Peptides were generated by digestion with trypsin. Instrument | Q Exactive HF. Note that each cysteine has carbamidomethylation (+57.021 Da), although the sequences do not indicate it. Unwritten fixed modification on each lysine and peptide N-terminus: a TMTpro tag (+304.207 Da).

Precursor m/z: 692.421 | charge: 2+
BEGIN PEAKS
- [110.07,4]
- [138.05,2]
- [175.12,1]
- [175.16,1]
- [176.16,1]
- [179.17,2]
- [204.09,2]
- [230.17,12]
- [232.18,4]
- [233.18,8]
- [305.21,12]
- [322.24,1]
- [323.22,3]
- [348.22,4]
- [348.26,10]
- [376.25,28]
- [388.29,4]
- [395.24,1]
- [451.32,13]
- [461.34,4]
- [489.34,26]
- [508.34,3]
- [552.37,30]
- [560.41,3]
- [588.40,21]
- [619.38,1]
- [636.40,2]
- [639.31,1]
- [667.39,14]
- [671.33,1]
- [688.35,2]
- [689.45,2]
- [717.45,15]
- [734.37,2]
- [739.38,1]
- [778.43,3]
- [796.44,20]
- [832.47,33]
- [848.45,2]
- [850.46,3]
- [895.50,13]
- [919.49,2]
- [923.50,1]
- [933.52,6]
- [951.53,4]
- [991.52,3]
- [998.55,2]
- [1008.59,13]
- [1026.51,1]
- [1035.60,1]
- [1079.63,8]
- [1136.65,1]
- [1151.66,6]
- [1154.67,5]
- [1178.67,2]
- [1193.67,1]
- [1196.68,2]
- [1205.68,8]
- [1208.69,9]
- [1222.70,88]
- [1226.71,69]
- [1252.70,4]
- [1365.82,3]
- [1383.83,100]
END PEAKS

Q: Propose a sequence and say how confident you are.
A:
1. ALVEDTK (prob. 99%)

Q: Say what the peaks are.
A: 305.21 (cleaved tag), 348.26 (a_1), 376.25 (b_1), 451.32 (y_1), 461.34 (a_2), 489.34 (b_2), 552.37 (y_2), 560.41 (a_3), 588.40 (b_3), 667.39 (y_3), 689.45 (a_4), 717.45 (b_4), 778.43 (y_4-H2O), 796.44 (y_4), 832.47 (b_5), 895.50 (y_5), 933.52 (b_6), 1008.59 (y_6), 1383.83 (p)

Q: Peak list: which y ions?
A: y1, y2, y3, y4, y5 and y6.

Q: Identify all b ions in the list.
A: b1, b2, b3, b4, b5 and b6.

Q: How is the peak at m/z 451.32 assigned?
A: The peak at m/z 451.32 is the ion y_1, which here means the last residue (K), charge 1+.